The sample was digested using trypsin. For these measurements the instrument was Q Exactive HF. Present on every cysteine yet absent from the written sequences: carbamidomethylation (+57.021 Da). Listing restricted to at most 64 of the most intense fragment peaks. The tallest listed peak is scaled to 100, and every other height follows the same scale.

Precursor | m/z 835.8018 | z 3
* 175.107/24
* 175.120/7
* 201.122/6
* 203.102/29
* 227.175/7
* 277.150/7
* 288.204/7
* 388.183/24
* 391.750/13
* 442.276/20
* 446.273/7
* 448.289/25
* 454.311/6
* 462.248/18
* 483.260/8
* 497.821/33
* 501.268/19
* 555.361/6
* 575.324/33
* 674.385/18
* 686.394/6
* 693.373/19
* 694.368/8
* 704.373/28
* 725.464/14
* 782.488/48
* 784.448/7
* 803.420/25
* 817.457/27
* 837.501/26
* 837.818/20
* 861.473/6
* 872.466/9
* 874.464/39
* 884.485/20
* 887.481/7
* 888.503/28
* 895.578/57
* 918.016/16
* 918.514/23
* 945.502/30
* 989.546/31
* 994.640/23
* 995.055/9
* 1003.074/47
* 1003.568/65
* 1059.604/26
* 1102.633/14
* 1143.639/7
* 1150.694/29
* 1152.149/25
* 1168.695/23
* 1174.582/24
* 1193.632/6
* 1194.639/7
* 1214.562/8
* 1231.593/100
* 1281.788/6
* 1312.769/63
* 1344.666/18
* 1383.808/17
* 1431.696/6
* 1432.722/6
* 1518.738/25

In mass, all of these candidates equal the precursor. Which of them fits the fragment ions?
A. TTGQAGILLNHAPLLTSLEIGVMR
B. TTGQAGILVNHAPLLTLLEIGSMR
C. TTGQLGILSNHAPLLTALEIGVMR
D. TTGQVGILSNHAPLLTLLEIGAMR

C, that is, TTGQLGILSNHAPLLTALEIGVMR. Looking at matched b and y ions, we get 9 for A, 6 for B, 20 for C and 6 for D.

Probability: 0.99
Annotation:
175.107,a2
175.120,y1
203.102,b2
388.183,b4
462.248,y4
483.260,b5-H2O
501.268,b5
575.324,y5
693.373,b14-H2O^2
704.373,y6
784.448,b8
817.457,y7
861.473,y16^2
888.503,y8
918.016,y17^2
918.514,y17^2 13C
989.546,y9
1003.074,y19^2
1003.568,y19^2 13C
1059.604,y20^2
1102.633,y10
1143.639,y22-NH3^2
1152.149,y22^2
1193.632,b12
1194.639,b12 13C
1312.769,y12
1383.808,y13